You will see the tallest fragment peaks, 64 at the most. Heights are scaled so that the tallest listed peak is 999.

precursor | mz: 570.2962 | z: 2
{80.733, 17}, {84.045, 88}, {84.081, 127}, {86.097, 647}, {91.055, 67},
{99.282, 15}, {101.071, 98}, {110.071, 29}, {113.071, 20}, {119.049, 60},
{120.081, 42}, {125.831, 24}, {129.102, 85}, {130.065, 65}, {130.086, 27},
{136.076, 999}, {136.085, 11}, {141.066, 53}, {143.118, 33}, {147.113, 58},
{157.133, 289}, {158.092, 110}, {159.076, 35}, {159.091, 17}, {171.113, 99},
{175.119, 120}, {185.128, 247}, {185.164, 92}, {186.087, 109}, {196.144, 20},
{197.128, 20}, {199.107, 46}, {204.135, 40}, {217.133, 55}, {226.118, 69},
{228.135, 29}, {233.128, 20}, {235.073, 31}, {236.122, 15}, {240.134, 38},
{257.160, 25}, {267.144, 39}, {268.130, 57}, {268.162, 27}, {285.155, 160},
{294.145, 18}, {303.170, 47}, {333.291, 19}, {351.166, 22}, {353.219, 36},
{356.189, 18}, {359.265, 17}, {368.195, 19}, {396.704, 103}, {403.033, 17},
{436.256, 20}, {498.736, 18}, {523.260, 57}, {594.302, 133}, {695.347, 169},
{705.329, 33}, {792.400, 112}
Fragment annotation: y(1)+ +R (175.119), y(4)+ +NFS (523.260), y(5)+ +A (594.302), y(6)+ +T (695.347), y(7)+ +P (792.400), y(7)++ (396.704), b(2)+ +IA (185.128), y(1)-NH3+ (158.092), a(2)+ (157.133), int. PT-CO (171.113), int. AN (186.087), int. PT (199.107), Imm-L/I (86.097), Imm-F (120.081), Imm-Y (136.076)
Peptide call: IAYPTANFSR (99%)
Mods: none
Monoisotopic mass: 1138.5771 Da
Mass error: +0.6 ppm
Share of listed intensity explained: 63%
Protein match: 2,3-diketo-5-methylthiopentyl-1-phosphate enolase (mtnW, A0A0B6APV9)
Residues: 78-87
Protein's organism: Priestia megaterium
Precursor neutral mass: 1138.578 Da
Residues the ladder does not order: I1-A2, N7-S9

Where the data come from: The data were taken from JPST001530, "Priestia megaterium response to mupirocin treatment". The specimen is from Priestia megaterium NBRC 15308 = ATCC 14581. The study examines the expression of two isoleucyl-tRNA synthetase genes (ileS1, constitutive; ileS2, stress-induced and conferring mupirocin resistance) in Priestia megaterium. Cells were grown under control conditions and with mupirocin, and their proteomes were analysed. Experimental condition: strain: NBRC 15308 (ATCC 14581). The proteins were cleaved with trypsin. The mass spectrometer used for acquisition was Q Exactive.